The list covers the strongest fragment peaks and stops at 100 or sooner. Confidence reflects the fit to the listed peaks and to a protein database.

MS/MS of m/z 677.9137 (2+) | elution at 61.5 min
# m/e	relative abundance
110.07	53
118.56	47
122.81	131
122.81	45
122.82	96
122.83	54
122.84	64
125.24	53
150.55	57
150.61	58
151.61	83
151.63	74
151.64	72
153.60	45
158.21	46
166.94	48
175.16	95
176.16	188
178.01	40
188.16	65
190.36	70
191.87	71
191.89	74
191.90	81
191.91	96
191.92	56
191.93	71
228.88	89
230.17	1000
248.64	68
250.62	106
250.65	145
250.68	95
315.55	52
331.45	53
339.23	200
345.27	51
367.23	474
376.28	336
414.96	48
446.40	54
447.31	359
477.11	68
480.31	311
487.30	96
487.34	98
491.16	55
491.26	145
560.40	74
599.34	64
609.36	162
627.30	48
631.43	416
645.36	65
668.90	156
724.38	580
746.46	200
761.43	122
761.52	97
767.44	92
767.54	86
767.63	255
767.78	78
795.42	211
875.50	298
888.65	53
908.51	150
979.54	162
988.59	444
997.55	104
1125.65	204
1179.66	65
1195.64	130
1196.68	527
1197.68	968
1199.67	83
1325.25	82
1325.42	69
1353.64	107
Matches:
1) (tmt)-HLEDAIAK(tmt) 0.90
Modified residues: a TMT 6/10/11-plex tag on the N-terminus and a TMT 6/10/11-plex tag on K8
Formula: C55[13C]8H105N13[15N]2O17
Share of listed intensity explained: 47%
Cleavages seen: 7 of 7
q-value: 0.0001
Protein's organism: Lacticaseibacillus rhamnosus
Fragment matches: y1 at 376.28, y2 at 447.31, y3 at 560.40, y4 at 631.43, y5 at 746.46, y6 at 875.50, y7 at 988.59, b1 at 367.23, b2 at 480.31, b3 at 609.36, b4 at 724.38, b5 at 795.42, b6 at 908.51, b7 at 979.54, a1 at 339.23, parent-H2O^2 at 668.90, imm H at 110.07, cleaved tag at 230.17

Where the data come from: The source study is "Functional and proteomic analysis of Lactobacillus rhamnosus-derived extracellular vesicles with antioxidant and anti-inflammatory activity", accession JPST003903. Origin (species): Lacticaseibacillus rhamnosus. Conditions of this sample: strain: BS-Pro-8 (KCTC 15876BP); material: bacterial vesicles (extracellular vesicles and cell-derived vesicles, pooled); method: TMT 6-plex, nano-LC C18, Orbitrap Exploris 480; tmt channels: extracellular vesicles and cell-derived vesicles. Enzyme used for proteolysis: trypsin. Ions fragmented via HCD.